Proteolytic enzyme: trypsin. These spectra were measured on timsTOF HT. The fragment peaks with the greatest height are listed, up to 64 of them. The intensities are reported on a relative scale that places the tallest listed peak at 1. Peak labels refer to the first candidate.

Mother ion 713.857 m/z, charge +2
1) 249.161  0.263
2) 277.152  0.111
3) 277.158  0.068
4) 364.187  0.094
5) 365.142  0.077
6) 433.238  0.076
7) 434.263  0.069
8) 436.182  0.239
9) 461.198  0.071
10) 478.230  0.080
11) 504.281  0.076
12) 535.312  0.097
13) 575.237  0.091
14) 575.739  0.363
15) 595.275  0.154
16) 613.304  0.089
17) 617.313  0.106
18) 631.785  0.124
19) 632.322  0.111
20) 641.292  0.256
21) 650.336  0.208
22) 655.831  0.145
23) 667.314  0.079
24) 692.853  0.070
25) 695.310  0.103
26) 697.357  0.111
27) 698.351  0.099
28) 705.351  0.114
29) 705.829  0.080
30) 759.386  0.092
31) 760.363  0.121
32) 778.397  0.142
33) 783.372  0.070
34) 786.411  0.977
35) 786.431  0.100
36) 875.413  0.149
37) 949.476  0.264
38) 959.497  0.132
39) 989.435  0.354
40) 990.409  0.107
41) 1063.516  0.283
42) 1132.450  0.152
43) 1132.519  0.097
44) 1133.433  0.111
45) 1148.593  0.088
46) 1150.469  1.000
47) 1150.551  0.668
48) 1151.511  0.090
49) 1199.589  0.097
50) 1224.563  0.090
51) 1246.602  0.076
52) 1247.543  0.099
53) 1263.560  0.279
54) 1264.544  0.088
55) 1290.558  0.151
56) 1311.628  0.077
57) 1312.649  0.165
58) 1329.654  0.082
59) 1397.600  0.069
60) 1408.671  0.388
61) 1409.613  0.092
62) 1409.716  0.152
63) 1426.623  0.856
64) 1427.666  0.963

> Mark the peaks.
{"y4": 433.238, "y5 +A": 504.281, "y8 +APN": 786.411, "y9 +Y": 949.476, "y10 +N": 1063.516, "y11 +S": 1150.551, "y12^2 +I": 632.322, "b2 +YI": 277.152, "b3 +S": 364.187, "b4 +N": 478.230, "b5 +Y": 641.292, "y7-H2O": 697.357, "y7-NH3": 698.351, "y12-NH3": 1246.602, "b4-NH3": 461.198, "b6-NH3": 695.310, "b12-NH3": 1263.560, "a2": 249.161, "internal SNYA": 436.182}

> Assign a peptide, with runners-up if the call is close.
YISNYAPNAANTK
Assignment confidence: very high

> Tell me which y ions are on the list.
y4, y5, y8, y9, y10, y11 and y12.

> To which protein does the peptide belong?
RHS repeat protein (D1632_16580, A0A3M7L7E0), residues 581 to 593; the same sequence is also encoded elsewhere (other genes: 1).

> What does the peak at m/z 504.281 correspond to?
m/z 504.281 is assigned as y5, that is, the last 5 residues (AANTK), charge 1+.

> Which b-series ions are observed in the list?
b2, b3, b4 and b5.